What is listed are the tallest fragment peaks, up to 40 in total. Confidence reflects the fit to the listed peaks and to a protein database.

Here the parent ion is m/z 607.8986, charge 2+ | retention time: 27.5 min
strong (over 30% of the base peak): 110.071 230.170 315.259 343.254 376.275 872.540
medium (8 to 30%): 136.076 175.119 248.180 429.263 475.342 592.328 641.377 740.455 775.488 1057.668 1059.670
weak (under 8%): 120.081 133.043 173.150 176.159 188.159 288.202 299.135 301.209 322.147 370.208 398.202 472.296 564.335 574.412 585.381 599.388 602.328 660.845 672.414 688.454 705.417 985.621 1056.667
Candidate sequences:
- [TMT6plex]-LPSNVVK[TMT6plex] (99%)
Mods: a TMT 6/10/11-plex tag on the N-terminus and a TMT 6/10/11-plex tag on K7
Molecular formula: C50[13C]8H101N11[15N]2O14
Mass error: +2.2 ppm
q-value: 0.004
Organism: Homo sapiens
Observed mass: 1213.783 Da
Residues whose order the peaks leave open: none
Explained peaks:
tag ion: 230.17
int(PSN): 299.14
a(1): 315.26
b(1): 343.25
y(1): 376.28
int(PSNV): 398.20
y(2): 475.34
y(3): 574.41
p-NH3 2+: 599.39
b(4): 641.38
y(4): 688.45
b(5): 740.46
y(5): 775.49
y(6): 872.54

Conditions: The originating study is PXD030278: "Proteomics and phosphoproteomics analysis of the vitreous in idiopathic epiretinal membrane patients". Material from Homo sapiens was analysed. Sample conditions: material: vitreous humor. The protease here was trypsin. Mass spectrometer Orbitrap Exploris 480, fragmentation HCD.